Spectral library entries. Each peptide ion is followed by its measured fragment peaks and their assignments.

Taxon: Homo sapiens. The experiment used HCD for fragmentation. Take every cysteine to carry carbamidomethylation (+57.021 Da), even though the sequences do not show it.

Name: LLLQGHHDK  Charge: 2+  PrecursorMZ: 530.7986
110.072 130 imm H
129.103 52 y1-H2O+
130.086 54 y1-NH3+
131.118 53
147.113 77 y1+
199.181 999 a2+
227.176 646 b2+
242.150 82 internal LQ
253.093 131 internal HD
262.140 128 y2+
275.125 52 internal HH
314.136 65
340.260 46 b3+
352.167 39 y6-H2O++
352.660 77 y6-NH3++
361.172 41 y6++
381.188 50 y3-H2O+
399.199 315 y3+
408.710 74 y7-H2O++
417.715 339 y7++
436.231 59 internal LQGH
447.174 56 internal GHHD
465.252 47 y8-H2O++
474.257 164 y8++
521.795 78 parent-H2O++
536.259 101 y4+
545.295 50
558.247 88
573.289 77
593.280 391 y5+
686.291 38
688.316 96
703.328 119 y6-H2O+
704.313 273 y6-NH3+
706.326 56
721.338 256 y6+
816.411 103 y7-H2O+
834.422 755 y7+
914.481 45 b8+
947.506 89 y8+
Probability: 0.99